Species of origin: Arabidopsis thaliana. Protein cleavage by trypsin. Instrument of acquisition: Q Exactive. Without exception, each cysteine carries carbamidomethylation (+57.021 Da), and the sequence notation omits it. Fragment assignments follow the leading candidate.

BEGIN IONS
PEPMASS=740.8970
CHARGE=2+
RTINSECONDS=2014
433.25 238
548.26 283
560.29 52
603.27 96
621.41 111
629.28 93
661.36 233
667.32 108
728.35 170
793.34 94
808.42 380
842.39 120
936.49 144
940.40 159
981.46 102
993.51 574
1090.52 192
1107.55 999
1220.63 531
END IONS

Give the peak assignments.
y(5) = 433.25, y(6) = 548.26, y(7) = 661.36, y(8) = 808.42, y(9) = 936.49, y(10) = 993.51, y(11) = 1107.55, y(12) = 1220.63, y(11)-NH3 = 1090.52

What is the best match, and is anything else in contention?
* LFINGQFIDAASGK (99%)

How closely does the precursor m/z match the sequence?
m/z calculated: 740.8934. Resulting error: +4.9 ppm.

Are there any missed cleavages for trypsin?
Missed sites: 0.

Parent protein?
Aldehyde dehydrogenase family 2 member C4 (ALDH2C4, Q56YU0), residues 22 to 35 (shared; other genes: 1).

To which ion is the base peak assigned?
You are looking at y(11) at m/z 1107.55, which corresponds to the last 11 residues (NGQFIDAASGK), charge 1+.